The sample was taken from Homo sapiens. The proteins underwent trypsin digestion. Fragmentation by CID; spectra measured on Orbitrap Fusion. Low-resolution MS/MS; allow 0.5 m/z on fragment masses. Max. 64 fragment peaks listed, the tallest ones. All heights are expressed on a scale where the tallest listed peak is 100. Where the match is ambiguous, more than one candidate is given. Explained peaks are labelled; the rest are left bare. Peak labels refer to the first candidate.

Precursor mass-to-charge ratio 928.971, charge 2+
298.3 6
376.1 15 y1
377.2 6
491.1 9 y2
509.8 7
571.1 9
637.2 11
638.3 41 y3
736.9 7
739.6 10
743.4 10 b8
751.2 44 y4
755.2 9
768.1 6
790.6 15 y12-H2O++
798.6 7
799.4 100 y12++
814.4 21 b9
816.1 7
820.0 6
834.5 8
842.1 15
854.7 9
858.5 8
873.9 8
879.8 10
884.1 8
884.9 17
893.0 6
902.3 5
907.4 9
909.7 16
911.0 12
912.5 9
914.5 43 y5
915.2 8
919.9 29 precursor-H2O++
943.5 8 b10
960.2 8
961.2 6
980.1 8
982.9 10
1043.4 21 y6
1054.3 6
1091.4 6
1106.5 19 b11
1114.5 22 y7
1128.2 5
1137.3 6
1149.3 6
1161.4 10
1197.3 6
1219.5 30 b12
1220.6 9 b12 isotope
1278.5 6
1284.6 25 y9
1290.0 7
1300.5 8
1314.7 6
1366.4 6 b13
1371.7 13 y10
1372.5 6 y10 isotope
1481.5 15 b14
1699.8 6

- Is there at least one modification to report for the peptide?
  Yes, the peptide is modified: a TMT 6/10/11-plex tag on K15.

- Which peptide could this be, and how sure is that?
  1. MGAPESGLAEYLFDK(+229.16) (99%)

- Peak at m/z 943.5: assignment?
  m/z 943.5 is labelled b10, which refers to the first 10 residues (MGAPESGLAE), charge 1+.

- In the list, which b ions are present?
  b8, b9, b10, b11, b12, b13 and b14.

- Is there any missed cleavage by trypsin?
  No missed sites.